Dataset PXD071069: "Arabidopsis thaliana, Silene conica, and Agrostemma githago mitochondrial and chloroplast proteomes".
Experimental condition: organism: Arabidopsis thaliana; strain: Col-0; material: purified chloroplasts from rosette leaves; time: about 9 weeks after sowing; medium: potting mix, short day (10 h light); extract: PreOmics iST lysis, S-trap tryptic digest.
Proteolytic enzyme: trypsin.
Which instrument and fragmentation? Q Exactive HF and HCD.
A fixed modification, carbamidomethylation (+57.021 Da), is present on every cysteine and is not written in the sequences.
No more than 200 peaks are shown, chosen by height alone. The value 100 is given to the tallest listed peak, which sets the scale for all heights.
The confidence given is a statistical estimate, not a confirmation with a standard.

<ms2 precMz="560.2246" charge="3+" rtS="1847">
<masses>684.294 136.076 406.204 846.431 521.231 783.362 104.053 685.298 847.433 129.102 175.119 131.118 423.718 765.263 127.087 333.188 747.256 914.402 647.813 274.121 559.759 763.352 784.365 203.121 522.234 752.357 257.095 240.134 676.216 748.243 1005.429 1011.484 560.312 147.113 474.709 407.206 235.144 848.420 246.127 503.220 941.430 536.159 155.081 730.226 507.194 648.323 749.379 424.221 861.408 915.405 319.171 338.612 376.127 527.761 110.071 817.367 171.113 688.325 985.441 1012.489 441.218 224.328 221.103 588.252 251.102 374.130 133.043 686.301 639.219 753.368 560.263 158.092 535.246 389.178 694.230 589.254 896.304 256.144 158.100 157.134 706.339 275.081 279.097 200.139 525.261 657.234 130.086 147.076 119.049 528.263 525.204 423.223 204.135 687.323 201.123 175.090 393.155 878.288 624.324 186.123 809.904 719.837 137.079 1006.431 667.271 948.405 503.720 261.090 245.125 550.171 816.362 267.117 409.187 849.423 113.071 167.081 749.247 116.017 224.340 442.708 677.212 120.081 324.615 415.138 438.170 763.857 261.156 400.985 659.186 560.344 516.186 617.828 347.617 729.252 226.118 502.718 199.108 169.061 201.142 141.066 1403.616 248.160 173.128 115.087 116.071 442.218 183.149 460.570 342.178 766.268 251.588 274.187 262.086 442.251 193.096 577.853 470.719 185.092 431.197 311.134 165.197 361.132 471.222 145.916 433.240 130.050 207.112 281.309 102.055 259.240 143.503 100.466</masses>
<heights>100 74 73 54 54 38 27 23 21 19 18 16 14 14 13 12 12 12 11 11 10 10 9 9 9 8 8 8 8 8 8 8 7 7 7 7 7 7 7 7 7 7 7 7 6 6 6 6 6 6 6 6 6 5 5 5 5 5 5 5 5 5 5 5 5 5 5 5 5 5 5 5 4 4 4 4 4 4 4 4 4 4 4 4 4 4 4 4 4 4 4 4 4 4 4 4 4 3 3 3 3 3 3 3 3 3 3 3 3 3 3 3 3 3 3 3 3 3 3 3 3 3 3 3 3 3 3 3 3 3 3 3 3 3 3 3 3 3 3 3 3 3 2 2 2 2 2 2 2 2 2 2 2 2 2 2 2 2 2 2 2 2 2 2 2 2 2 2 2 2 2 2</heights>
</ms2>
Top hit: CTNCGTAMVYDSGSR
Assignment confidence: 99%
Modifications: only the fixed ones | Formula: C64H103N21O26S3 | Matched intensity: 47% | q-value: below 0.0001 | Precursor neutral mass: 1677.652 Da | Residues the ladder does not order: C1-T2, G5-T6, G13-S14
Ion assignments:
y(6) 684.294
immonium Y 136.076
y(4) 406.204
y(5) 521.231
y(7) 783.362
immonium M 104.053
y(6) isotope 685.298
y(1) 175.119
b(7) 765.263
b(7)-H2O 747.256
y(8) 914.402
y(7) isotope 784.365
y(5) isotope 522.234
b(6)-H2O 676.216
b(7)-NH3 748.243
y(4) isotope 407.206
y(5)-H2O 503.220
b(4) 536.159
y(8) isotope 915.405
y(3) 319.171
b(3) 376.127
y(9) 985.441
YD-CO internal 251.102
a(1) 133.043
y(6) 2nd isotope 686.301
y(1)-NH3 158.092
y(4)-NH3 389.178
b(6) 694.230
b(8) 896.304
NC internal 275.081
YD internal 279.097
b(8)-H2O 878.288
immonium Y isotope 137.079
y(6)-NH3 667.271
y(2)-NH3 245.125
b(7)-NH3 isotope 749.247
b(7) isotope 766.268
b(2) 262.086